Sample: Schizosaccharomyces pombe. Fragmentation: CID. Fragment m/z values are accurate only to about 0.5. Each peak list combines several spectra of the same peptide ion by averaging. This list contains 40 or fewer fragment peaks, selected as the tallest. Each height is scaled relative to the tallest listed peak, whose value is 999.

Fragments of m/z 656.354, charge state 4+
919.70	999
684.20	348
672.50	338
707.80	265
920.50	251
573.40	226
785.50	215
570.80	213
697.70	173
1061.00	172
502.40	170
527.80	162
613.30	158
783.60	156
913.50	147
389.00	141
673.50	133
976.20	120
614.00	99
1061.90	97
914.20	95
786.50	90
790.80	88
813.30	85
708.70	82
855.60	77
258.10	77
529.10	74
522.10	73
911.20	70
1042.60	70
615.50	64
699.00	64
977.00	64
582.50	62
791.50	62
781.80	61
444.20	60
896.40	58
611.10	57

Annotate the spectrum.
389.00  y3 +LEK
502.40  y4 +I
573.40  y5 +A
672.50  y6 +V
785.50  y7 +I
913.50  y8 +Q
1042.60  y9 +E
522.10  y9++
813.30  b8
697.70  b13++
790.80  b14++ +W
855.60  b15++ +E
919.70  b16++ +Q
976.20  b17++ +I
1061.00  b19++ +VA
781.80  b14-H2O++
673.50  y6 isotope
786.50  y7 isotope

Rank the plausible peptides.
WAAVDAAQKPEQVWEQIVAILEK
Reliability: high
Lower-ranked matches: none in contention